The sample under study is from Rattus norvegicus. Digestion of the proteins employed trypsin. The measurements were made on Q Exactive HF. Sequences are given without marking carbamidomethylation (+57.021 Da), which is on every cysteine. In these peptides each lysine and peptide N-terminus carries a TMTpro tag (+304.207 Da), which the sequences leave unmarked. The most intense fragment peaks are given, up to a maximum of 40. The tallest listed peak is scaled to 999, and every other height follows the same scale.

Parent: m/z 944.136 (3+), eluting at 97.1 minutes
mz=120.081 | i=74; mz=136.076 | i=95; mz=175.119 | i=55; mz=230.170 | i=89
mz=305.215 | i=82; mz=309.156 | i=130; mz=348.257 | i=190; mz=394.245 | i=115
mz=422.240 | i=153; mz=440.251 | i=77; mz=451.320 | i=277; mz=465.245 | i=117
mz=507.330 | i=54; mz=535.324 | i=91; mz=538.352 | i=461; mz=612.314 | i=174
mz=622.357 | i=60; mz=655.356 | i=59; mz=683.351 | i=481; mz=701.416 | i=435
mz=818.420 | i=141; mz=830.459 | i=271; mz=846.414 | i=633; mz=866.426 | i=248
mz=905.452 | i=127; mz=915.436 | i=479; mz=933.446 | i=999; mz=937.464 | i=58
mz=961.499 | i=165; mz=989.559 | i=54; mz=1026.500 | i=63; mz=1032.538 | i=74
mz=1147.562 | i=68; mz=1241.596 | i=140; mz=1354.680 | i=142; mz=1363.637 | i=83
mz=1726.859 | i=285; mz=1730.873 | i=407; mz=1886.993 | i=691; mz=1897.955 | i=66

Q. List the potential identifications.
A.
* CFAYSPPGGLLSEDAMEYSK - very high

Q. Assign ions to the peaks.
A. immonium F 120.081, immonium Y 136.076, tag ion 305.215, int PPGG 309.156, int PPGGL 422.240, y1 451.320, b1 465.245, int PPGGLL 535.324, y2 538.352, b2 612.314, a3 655.356, b3 683.351, y3 701.416, a4 818.420, y4 830.459, b4 846.414, a5 905.452, b5-H2O 915.436, b5 933.446, y5 961.499, y6 1032.538, y7 1147.562, b9 1241.596, b10 1354.680, y9 1363.637, y15 1897.955